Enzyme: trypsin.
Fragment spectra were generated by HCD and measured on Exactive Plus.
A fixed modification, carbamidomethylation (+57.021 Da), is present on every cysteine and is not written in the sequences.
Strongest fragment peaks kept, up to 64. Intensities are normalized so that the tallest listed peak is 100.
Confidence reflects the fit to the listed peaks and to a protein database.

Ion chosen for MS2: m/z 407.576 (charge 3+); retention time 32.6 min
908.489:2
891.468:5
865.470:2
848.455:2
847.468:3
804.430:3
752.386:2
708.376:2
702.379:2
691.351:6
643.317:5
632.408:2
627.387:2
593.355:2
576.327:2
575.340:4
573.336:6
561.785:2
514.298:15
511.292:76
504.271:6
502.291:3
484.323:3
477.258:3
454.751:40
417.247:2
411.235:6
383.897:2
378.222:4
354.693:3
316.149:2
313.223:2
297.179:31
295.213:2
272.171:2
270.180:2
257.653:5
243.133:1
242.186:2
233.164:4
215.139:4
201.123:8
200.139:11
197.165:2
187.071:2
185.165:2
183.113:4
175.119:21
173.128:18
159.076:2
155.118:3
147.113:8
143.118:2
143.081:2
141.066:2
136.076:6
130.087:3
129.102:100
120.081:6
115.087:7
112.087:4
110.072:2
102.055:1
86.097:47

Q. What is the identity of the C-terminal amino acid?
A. R = arginine.

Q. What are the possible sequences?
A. AKISLDVYRR
Chance of being right: 99%

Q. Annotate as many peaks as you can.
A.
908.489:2 y7+
891.468:5 y7-NH3+
865.470:2 none
848.455:2 none
847.468:3 none
804.430:3 y6-NH3+
752.386:2 none
708.376:2 y5+
702.379:2 none
691.351:6 y5-NH3+
643.317:5 none
632.408:2 none
627.387:2 none
593.355:2 y4+
576.327:2 y4-NH3+
575.340:4 y9++
573.336:6 none
561.785:2 none
514.298:15 none
511.292:76 y8++
504.271:6 none
502.291:3 y8-H2O++
484.323:3 none
477.258:3 y3-NH3+
454.751:40 y7++
417.247:2 none
411.235:6 y6++
383.897:2 y9+++
378.222:4 none
354.693:3 y5++
316.149:2 SLD internal
313.223:2 b3+
297.179:31 y4++
295.213:2 b3-H2O+
272.171:2 none
270.180:2 none
257.653:5 none
243.133:1 none
242.186:2 KI internal
233.164:4 none
215.139:4 none
201.123:8 IS internal
200.139:11 b2+
197.165:2 none
187.071:2 none
185.165:2 none
183.113:4 b2-NH3+
175.119:21 y1+
173.128:18 IS-CO internal
159.076:2 none
155.118:3 none
147.113:8 none
143.118:2 none
143.081:2 none
141.066:2 none
136.076:6 imm(Y)
130.087:3 none
129.102:100 none
120.081:6 none
115.087:7 none
112.087:4 imm(R-NH3)
110.072:2 none
102.055:1 none
86.097:47 imm(L/I)